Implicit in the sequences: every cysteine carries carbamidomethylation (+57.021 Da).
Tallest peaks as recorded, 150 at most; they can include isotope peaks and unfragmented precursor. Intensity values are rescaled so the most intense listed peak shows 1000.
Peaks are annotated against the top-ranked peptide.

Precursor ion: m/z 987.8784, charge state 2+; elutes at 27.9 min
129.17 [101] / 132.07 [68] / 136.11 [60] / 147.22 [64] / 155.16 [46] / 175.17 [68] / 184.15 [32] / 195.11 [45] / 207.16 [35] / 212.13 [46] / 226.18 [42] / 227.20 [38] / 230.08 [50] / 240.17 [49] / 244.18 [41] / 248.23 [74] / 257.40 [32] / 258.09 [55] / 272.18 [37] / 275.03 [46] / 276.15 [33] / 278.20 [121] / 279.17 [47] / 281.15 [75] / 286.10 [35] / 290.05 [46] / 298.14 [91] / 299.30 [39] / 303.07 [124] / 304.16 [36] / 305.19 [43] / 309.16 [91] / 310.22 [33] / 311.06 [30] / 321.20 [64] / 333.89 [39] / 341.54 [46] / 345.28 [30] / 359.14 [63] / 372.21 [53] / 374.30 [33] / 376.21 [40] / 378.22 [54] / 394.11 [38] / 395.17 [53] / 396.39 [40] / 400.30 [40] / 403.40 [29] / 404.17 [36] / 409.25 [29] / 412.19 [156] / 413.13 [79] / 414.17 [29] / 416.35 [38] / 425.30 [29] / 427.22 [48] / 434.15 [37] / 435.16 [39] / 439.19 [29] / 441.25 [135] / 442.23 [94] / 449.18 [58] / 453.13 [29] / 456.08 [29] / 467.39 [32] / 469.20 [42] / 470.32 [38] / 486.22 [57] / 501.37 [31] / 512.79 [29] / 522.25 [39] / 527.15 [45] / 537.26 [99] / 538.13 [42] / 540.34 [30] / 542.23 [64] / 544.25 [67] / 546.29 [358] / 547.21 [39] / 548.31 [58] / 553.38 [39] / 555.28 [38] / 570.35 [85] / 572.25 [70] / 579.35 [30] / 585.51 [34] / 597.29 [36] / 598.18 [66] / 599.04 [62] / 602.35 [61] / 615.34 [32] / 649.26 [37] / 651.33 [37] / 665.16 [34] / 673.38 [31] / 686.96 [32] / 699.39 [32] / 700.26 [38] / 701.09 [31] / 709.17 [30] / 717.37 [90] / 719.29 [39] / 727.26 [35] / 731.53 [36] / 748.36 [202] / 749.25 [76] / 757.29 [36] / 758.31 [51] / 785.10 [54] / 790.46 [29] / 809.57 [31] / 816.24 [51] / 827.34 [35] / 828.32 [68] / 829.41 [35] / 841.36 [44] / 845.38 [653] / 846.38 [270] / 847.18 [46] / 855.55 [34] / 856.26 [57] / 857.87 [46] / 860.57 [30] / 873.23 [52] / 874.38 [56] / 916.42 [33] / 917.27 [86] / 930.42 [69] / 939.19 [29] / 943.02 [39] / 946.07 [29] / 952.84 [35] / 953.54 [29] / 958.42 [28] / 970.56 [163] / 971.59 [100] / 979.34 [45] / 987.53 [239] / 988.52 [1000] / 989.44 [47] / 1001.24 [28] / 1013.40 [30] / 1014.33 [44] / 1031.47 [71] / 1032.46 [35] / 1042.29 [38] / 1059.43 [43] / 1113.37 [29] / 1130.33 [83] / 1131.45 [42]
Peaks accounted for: y(1)-H2O = 129.17 | y(1) = 147.22 | y(2) = 248.23 | b(2)-NH3 = 258.09 | b(2) = 275.03 | b(3)-H2O = 394.11 | b(3)-NH3 = 395.17 | b(3) = 412.19 | y(4) = 537.26 | y(4) isotope = 538.13 | a(4) = 544.25 | b(4) = 572.25 | y(5) = 651.33 | y(6) = 748.36 | y(6) isotope = 749.25 | b(6) = 816.24 | y(7) = 845.38 | y(7) isotope = 846.38 | b(7)-NH3 = 856.26 | b(7) = 873.23 | y(8) = 916.42 | b(8)-NH3 = 1042.29 | b(8) = 1059.43 | b(9)-NH3 = 1113.37 | b(9) = 1130.33 | b(9) isotope = 1131.45
Assignment: NCHCEN[Deamidated]GWAPPNCETK, strong, 95%
Molecular formula: C79H115N25O29S3; Calculated monoisotopic mass: 1973.7455 Da; Precursor error: -1.6 ppm; Bond coverage: 12 of 15; Protein: Disintegrin and metalloproteinase domain-containing protein 9 (ADAM9, Q13443); Position in protein: 661-676; Protein's organism: Homo sapiens; Neutral mass: 1973.742 Da

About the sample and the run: This sample is of Homo sapiens origin. Recorded for this sample: run type: fraction series; strain: HCCLM3; material: cultured cells; health: hepatocellular carcinoma; medium: DMEM with 10% fetal bovine serum; extract: whole-cell lysate tryptic peptides, high-pH reversed-phase fractionated; fraction: 1. Digested with trypsin. How were the spectra acquired? On Q Exactive HF, using HCD. Fragments were measured at unit resolution, so match them within 0.5 m/z.